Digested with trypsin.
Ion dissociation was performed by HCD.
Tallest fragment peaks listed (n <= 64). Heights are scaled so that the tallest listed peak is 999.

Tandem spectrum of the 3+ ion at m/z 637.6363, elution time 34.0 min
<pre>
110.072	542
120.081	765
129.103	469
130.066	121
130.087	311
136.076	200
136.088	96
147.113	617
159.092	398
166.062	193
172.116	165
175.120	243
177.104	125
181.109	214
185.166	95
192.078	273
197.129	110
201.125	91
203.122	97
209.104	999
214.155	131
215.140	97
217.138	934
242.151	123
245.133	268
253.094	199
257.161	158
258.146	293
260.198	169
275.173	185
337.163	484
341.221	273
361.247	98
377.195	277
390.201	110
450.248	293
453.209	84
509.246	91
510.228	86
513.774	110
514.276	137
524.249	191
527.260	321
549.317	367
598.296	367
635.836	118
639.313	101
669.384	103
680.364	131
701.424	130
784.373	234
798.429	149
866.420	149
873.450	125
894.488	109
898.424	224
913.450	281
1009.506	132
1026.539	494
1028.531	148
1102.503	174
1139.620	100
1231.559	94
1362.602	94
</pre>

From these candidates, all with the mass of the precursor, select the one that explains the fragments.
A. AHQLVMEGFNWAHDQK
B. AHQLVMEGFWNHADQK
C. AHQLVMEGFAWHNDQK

A, AHQLVMEGFNWAHDQK.

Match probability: 0.99
Annotated peaks:
  110.072 H immonium
  120.081 F immonium
  129.103 y1-H2O
  130.087 y1-NH3
  147.113 y1
  159.092 W immonium
  181.109 a2
  209.104 b2
  214.155 internal QL-CO
  242.151 internal QL
  253.094 internal HD
  257.161 y2-H2O
  258.146 y2-NH3
  275.173 y2
  337.163 b3
  341.221 internal QLV
  390.201 y3
  450.248 b4
  509.246 y4-H2O
  510.228 y4-NH3
  527.260 y4
  549.317 b5
  598.296 y5
  680.364 b6
  784.373 y6
  866.420 b8
  898.424 y7
  1102.503 y9
  1231.559 y10
  1362.602 y11